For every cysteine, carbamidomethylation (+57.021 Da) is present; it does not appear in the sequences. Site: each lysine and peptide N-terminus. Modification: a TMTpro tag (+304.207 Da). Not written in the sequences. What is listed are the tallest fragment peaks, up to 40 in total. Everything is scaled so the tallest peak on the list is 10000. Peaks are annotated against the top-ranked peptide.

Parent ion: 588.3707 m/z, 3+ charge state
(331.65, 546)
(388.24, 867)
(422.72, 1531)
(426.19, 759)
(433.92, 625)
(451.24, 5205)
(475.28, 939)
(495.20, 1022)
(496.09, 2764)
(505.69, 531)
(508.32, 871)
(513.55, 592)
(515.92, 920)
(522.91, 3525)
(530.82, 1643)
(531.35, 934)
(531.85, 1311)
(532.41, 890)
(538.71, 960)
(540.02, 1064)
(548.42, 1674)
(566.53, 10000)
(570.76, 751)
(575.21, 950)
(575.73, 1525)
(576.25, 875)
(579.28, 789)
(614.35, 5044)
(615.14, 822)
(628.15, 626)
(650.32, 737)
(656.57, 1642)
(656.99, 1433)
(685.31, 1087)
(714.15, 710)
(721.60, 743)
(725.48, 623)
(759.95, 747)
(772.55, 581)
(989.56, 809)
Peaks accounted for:
* 451.24 = y1 +K
* 614.35 = y2 +Y
* 685.31 = y3 +A
* 772.55 = y4 +S
* 422.72 = b5++
* 496.09 = b6++ +F
* 540.02 = b7++ +S
* 575.73 = b8++ +A
* 656.99 = b9++ +Y
* 530.82 = b7-H2O++
* 566.53 = b8-H2O++
Proposed peptide: VLTLLFSAYK (confidence 90%)
Elemental formula: C73[13C]14H141N13[15N]4O20 | Mass error: +0.7 ppm | Bonds covered: 5 of 9 | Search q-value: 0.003 | Order taken from the database: V1-L5

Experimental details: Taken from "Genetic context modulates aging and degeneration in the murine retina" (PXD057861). Sample source (organism): Mus musculus. Sample conditions: material: retina; mixed conditions: nine mouse strains at 4, 12 and 18 months, both sexes, plus pooled carrier channel. Digestion was done with trypsin. Instrument: Orbitrap Eclipse, CID. Expect fragment mass errors of up to 0.5 m/z.